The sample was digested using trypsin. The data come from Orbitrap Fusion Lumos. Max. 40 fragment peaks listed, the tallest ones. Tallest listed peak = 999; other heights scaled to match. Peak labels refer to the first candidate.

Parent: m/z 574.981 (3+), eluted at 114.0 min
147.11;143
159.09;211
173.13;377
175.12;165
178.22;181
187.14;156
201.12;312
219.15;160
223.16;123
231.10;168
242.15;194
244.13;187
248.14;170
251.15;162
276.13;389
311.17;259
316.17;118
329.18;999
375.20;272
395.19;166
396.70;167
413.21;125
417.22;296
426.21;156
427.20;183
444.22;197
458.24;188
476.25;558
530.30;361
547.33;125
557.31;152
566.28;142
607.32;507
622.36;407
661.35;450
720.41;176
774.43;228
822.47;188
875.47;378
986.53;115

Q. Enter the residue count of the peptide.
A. 14 residues.

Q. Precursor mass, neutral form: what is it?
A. The m/z less the proton mass (1.00728), all multiplied by 3, is 1721.921 Da.

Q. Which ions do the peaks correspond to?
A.
y1	175.12
y3	417.22
y4	530.30
y5	661.35
y6	774.43
y7	875.47
b2	251.15
b5	607.32
b6	720.41
a2	223.16

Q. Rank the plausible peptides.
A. HLLDQIQTLMLQNR (very strong)